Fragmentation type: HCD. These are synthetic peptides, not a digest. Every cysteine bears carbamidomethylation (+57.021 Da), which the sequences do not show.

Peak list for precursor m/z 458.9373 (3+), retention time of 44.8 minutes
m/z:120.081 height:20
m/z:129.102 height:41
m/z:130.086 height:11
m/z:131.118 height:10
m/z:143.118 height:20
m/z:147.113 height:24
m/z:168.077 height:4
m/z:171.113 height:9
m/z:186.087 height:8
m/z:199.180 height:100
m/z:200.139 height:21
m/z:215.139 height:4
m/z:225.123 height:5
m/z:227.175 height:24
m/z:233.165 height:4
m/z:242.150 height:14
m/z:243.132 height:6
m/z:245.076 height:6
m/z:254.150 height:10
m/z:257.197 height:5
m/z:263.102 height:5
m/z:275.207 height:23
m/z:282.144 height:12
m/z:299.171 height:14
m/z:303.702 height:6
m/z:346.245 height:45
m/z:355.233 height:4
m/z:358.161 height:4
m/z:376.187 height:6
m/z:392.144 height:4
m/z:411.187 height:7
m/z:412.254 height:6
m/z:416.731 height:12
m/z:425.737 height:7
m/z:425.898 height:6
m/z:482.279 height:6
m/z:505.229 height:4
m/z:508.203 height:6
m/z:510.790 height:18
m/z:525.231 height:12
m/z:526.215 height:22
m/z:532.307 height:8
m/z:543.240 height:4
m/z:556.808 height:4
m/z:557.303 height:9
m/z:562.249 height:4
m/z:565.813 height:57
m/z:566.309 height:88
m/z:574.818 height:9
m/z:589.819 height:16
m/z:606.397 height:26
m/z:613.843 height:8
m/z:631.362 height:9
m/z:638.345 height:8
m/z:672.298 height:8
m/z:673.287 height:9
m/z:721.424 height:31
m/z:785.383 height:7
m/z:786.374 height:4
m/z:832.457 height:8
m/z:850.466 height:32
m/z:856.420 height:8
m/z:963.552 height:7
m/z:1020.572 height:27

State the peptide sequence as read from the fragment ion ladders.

The 3+ precursor ion, m/z 458.9373, has neutral mass 1373.790 Da.

y ions read from the C-terminal end; the starting point is water plus a proton (19.018):
y1 147.113: +128.095 = K
y2 275.207: +128.094 = K
y3 346.245: +71.038 = A
y5 606.397: +260.152 = a gap (could be F + L/I, in either order)
y6 721.424: +115.027 = D
y7 850.466: +129.042 = E
y8 963.552: +113.086 = L/I
y9 1020.572: +57.020 = G
From the last y ion to the whole peptide (MH+): 354.23 = a gap, not read here

b-ion ladder, read starting at the N-terminus, from a single proton (1.007):
b2 227.175: +226.168 = a mass that would fit L/I + L/I
b3 355.233: +128.058 = Q
b4 412.254: +57.021 = G

From these steps alone: {226.168}QGLED{260.152}AKK. Each L may be isoleucine.

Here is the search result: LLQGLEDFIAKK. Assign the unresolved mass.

LL accounts for the 226.168 gap (calc. 226.168).
FI accounts for the 260.152 gap (calc. 260.152).
Calculated mass 1373.792 Da; observed 1373.790 Da.

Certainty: firm
Ion assignments: [(199.18, "a2"), (566.31, "y10-NH3++"), (565.81, "y10-H2O++"), (346.25, "y3"), (129.10, "y1-H2O"), (850.47, "y7"), (721.42, "y6"), (1020.57, "y9"), (606.40, "y5"), (147.11, "y1"), (227.18, "b2"), (275.21, "y2"), (200.14, "internal AK"), (120.08, "imm. F"), (143.12, "internal GL-CO"), (510.79, "y9++"), (299.17, "internal LQG"), (242.15, "internal LQ"), (416.73, "y7-H2O++"), (130.09, "y1-NH3"), (171.11, "internal GL"), (574.82, "y10++"), (631.36, "y11++"), (186.09, "internal QG"), (832.46, "y7-H2O"), (963.55, "y8"), (425.74, "y7++"), (412.25, "b4"), (243.13, "internal LE"), (376.19, "internal DFI"), (303.70, "y5++"), (245.08, "internal ED"), (482.28, "y8++"), (225.12, "internal LE-H2O"), (257.20, "y2-H2O"), (263.10, "internal DF"), (392.14, "internal EDF"), (358.16, "internal LED"), (505.23, "internal LEDF"), (215.14, "internal LE-CO"), (355.23, "b3")]